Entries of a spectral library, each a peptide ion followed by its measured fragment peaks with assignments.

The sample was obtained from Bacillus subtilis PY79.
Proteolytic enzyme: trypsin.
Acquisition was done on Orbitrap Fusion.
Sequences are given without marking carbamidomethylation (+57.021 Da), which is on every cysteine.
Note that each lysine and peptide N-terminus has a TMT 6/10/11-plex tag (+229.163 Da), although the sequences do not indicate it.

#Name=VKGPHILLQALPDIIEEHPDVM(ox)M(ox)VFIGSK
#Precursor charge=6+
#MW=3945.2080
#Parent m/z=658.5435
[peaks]
110.071 ... 3 = imm(H)
120.081 ... 12 = imm(F)
150.103 ... 1
150.115 ... 3
178.234 ... 9
185.092 ... 2 = int. PD-CO
213.087 ... 8 = int. PD
230.171 ... 6 = intact tag
233.165 ... 1
248.182 ... 1
259.263 ... 24
298.176 ... 2
313.188 ... 2 = int. LQA
326.171 ... 5 = int. LPD
332.139 ... 1
345.554 ... 1
363.910 ... 2
364.578 ... 2
376.277 ... 5 = y(1)
402.273 ... 3
420.791 ... 1 = b(4)^2
439.635 ... 3 = b(8)^3
439.968 ... 5 = b(8)^3 M+1
459.195 ... 2 = int. PDVM(ox)
463.309 ... 6 = y(2)
473.322 ... 2
482.654 ... 2
482.988 ... 3
488.817 ... 2
502.320 ... 3 = y(3)-H2O
506.333 ... 4
520.331 ... 40 = y(3)
523.866 ... 2
559.784 ... 1
582.083 ... 1
602.905 ... 2
633.415 ... 18 = y(4)
644.954 ... 1
645.448 ... 3
646.794 ... 2
667.459 ... 2
721.317 ... 2
723.478 ... 2
743.520 ... 7 = b(3)
780.482 ... 8 = y(5)
792.509 ... 2
834.404 ... 4
854.327 ... 2
892.520 ... 2
949.636 ... 30 = a(5)
973.215 ... 2
977.632 ... 100 = b(5)
1047.486 ... 2
1062.722 ... 17 = a(6)
1090.717 ... 63 = b(6)
1091.746 ... 2
1145.549 ... 6
1154.128 ... 2
1175.806 ... 9 = a(7)
1203.802 ... 55 = b(7)
1316.887 ... 29 = b(8)
1444.946 ... 57 = b(9)
1515.983 ... 47 = b(10)
1629.067 ... 11 = b(11)
Probability: 0.99

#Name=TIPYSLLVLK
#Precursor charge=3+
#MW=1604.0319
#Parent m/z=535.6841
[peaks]
123.081 ... 2
136.076 ... 1 = imm(Y)
169.134 ... 1
173.129 ... 2 = int. SL-CO
176.160 ... 3
178.232 ... 4
185.166 ... 8 = int. LV-CO
188.160 ... 1
199.181 ... 2
201.124 ... 2 = int. SL
213.161 ... 2 = int. LV
219.136 ... 3
230.171 ... 18 = intact tag
239.155 ... 2
248.182 ... 28
259.266 ... 61
299.063 ... 2
315.261 ... 1
330.146 ... 12 = int. PYS-H2O
331.219 ... 12 = b(1)
343.256 ... 1
348.157 ... 2 = int. PYS
359.250 ... 1 = y(1)-NH3
375.275 ... 2
376.277 ... 63 = y(1)
400.278 ... 2
415.283 ... 2
416.309 ... 7 = a(2)
426.294 ... 3 = b(2)-H2O
429.278 ... 3
429.778 ... 5
443.301 ... 1
443.770 ... 2
444.304 ... 72 = b(2)
464.817 ... 1
476.309 ... 2
486.817 ... 1
488.360 ... 2
489.362 ... 100 = y(2)
493.328 ... 3
541.358 ... 11 = b(3)
575.377 ... 4
587.428 ... 1
588.431 ... 59 = y(3)
667.400 ... 2
674.446 ... 3
676.426 ... 5 = a(4)
701.515 ... 20 = y(4)
704.421 ... 27 = b(4)
761.445 ... 1
763.458 ... 10 = a(5)
773.443 ... 87 = b(5)-H2O
790.451 ... 2
791.453 ... 88 = b(5)
814.601 ... 2 = y(5)
858.532 ... 3
876.542 ... 15 = a(6)
886.528 ... 13 = b(6)-H2O
901.630 ... 1 = y(6)
904.538 ... 57 = b(6)
912.602 ... 2
989.623 ... 1 = a(7)
1013.630 ... 1
1017.622 ... 15 = b(7)
Probability: 0.99